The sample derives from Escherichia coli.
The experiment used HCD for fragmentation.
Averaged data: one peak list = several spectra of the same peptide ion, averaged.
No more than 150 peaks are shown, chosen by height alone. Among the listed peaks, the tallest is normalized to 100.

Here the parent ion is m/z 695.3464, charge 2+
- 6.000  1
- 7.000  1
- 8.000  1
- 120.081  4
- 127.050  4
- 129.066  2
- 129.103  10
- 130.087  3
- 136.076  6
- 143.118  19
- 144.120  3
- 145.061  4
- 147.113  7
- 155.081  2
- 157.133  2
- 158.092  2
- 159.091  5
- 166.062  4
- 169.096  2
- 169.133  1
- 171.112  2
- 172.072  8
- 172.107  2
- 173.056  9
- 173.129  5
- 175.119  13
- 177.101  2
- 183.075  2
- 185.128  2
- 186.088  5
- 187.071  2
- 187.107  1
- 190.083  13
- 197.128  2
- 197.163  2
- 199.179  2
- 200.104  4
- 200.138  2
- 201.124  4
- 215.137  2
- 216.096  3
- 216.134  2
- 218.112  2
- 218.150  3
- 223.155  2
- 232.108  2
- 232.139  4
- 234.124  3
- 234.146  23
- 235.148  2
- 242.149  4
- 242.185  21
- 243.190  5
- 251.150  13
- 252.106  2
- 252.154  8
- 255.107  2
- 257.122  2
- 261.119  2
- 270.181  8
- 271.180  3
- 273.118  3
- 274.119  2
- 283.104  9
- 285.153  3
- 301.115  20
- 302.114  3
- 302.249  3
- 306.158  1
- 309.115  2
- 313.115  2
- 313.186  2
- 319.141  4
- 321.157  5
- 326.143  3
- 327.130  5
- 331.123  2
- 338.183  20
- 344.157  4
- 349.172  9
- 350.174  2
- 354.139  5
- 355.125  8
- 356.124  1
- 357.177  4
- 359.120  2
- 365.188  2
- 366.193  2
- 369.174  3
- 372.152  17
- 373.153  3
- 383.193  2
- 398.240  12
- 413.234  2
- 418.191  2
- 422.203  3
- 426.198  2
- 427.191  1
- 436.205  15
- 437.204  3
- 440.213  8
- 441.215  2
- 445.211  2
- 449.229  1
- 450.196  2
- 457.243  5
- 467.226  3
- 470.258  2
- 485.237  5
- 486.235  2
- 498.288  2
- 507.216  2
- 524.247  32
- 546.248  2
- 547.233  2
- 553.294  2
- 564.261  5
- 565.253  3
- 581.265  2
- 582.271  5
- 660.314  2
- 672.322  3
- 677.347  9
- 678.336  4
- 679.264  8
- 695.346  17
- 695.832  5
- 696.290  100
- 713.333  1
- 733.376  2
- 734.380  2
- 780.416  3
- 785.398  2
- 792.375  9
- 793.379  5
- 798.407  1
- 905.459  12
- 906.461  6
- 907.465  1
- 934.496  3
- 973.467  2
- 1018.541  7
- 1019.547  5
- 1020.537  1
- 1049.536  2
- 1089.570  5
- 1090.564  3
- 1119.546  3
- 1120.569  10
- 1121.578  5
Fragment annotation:
- 147.113: y1 +K
- 234.146: y2 +S
- 349.172: y3 +N(+0.98)
- 436.205: y4 +S
- 564.261: y5 +Q
- 677.347: y6 +L
- 792.375: y7 +D
- 905.459: y8 +L
- 1018.541: y9 +L
- 173.056: b2 +N(+0.98)G
- 301.115: b3 +Q
- 372.152: b4 +A
- 485.237: b5 +L
- 129.103: y1-H2O
- 130.087: y1-NH3
- 216.134: y2-H2O
- 418.191: y4-H2O
- 546.248: y5-H2O
- 547.233: y5-NH3
- 283.104: b3-H2O
- 354.139: b4-H2O
- 355.125: b4-NH3
- 467.226: b5-H2O
- 145.061: a2
- 273.118: a3
- 344.157: a4
- 457.243: a5
- 695.346: precursor^2+
- 257.122: int(GQA)
- 313.115: int(QSN(+0.98)-H2O)
- 313.186: int(QAL)
- 331.123: int(QSN(+0.98))
- 357.177: int(DLQ)
- 413.234: int(ALLD)
- 470.258: int(LDLQ)
- 235.148: y2 isotope
- 302.114: b3 isotope
- 350.174: y3 isotope
- 356.124: b4-NH3 isotope
- 373.153: b4 isotope
- 437.204: y4 isotope
- 486.235: b5 isotope
- 793.379: y7 isotope
- 906.461: y8 isotope
- 907.465: y8 2nd isotope
- 1019.547: y9 isotope
- 1020.537: y9 2nd isotope
Rank 1: N(+0.98)GQALLDLQSN(+0.98)SK (confident)
Modified residues: deamidation on N1 and deamidation on N11
Elemental formula: C57H96N16O24
Intensity explained: 35%
Cleavages seen: 11 of 12
Protein match: Flagellar hook-associated protein 1 (flgK, P33235)
Organism: Escherichia coli